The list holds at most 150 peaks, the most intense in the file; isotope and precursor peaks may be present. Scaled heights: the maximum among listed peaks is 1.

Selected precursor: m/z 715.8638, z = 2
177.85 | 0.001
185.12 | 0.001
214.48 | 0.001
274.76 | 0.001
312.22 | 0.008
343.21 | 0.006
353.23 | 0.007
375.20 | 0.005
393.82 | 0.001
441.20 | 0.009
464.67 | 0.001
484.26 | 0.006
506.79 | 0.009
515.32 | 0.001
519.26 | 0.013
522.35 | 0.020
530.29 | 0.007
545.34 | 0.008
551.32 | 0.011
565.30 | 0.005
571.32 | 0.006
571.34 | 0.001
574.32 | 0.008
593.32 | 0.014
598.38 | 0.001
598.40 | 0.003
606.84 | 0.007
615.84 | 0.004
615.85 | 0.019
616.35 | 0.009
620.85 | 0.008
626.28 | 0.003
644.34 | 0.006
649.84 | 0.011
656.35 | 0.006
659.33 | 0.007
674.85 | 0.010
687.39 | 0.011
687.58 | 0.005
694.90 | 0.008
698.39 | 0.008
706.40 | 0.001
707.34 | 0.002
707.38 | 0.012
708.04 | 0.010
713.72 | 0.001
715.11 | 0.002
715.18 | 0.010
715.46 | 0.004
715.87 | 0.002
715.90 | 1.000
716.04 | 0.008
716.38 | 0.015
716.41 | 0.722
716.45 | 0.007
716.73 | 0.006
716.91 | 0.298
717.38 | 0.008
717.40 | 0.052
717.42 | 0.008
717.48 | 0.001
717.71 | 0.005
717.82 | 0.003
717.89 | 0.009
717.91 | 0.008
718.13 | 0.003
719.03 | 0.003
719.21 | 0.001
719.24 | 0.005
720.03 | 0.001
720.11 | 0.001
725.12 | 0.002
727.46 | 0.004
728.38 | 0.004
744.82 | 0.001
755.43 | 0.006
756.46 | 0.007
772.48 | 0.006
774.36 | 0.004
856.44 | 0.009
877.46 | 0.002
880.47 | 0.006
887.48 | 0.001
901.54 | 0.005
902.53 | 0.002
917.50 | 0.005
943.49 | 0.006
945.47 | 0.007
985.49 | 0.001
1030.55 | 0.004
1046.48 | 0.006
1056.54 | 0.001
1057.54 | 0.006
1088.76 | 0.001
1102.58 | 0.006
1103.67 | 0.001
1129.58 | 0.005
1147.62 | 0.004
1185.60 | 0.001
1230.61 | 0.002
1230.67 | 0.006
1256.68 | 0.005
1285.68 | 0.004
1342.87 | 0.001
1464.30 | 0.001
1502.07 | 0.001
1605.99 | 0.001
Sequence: SIEEAERAGNAGVK 99%
PTMs: none | Elemental formula: C58H99N19O23 | Monoisotopic mass: 1429.7161 Da | Precursor error: -2.1 ppm | Bonds covered: 9 of 13 | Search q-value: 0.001 | Neutral mass: 1429.713 Da | Residues the ladder does not order: S1-I2, E4-A5, A11-G12, V13-K14
Ions assigned:
ion	m/z
y6	545.34
y7	616.35
y8	772.48
y9	901.54
y11++	551.32
y12	1230.67
y12++	615.85
b5	530.29
b6	659.33
b9	943.49
b10	1057.54
b12	1185.60
y7-H2O	598.38
y8-NH3	755.43
b3-H2O	312.22
b4-H2O	441.20
a13	1256.68
y9 M+1	902.53

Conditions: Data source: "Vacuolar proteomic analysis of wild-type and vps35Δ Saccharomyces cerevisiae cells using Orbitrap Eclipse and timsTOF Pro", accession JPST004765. The analysed material came from Saccharomyces cerevisiae. Experimental condition: strain: BY4741; material: isolated vacuoles; genotype: wild type; time: stationary phase. For digestion, trypsin was used. MS2 resolution: low (0.5 m/z tolerance).